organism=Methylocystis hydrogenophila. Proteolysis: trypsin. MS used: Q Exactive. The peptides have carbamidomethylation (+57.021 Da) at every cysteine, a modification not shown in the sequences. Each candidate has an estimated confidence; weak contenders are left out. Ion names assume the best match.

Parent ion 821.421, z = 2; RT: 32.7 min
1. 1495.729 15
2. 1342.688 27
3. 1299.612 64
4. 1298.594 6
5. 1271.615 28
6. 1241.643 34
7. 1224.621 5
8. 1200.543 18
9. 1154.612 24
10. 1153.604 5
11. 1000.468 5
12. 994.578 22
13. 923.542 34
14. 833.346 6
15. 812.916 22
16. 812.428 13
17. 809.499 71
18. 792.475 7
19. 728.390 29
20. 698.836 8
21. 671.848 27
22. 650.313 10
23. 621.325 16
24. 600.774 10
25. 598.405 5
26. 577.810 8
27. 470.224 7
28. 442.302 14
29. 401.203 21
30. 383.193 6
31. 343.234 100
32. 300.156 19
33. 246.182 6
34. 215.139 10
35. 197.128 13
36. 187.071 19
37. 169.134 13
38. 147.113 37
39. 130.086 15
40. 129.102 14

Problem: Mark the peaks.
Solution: {"147.11": "y(1) +K", "246.18": "y(2) +V", "343.23": "y(3) +P", "442.30": "y(4) +V", "598.41": "y(5) +R", "809.50": "y(7) +PN", "923.54": "y(8) +N", "994.58": "y(9) +A", "1154.61": "y(10) +C", "577.81": "y(10)++", "1241.64": "y(11) +S", "621.33": "y(11)++", "1342.69": "y(12) +T", "671.85": "y(12)++", "728.39": "y(13)++ +I", "187.07": "b(2) +GE", "300.16": "b(3) +I", "401.20": "b(4) +T", "833.35": "b(8)", "1200.54": "b(11) +PNR", "600.77": "b(11)++", "1299.61": "b(12) +V", "650.31": "b(12)++", "698.84": "b(13)++ +P", "1495.73": "b(14) +V", "129.10": "y(1)-H2O", "130.09": "y(1)-NH3", "792.48": "y(7)-NH3", "1224.62": "y(11)-NH3", "383.19": "b(4)-H2O", "470.22": "b(5)-H2O", "1271.62": "a(12)", "812.92": "precursor-NH3++", "169.13": "internal VP-CO", "197.13": "internal VP", "215.14": "internal IT"}

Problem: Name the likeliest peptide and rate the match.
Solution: GEITSCANPNRVPVK
Probability correct: 0.99

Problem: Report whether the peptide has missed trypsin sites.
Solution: Yes, 1: after R11.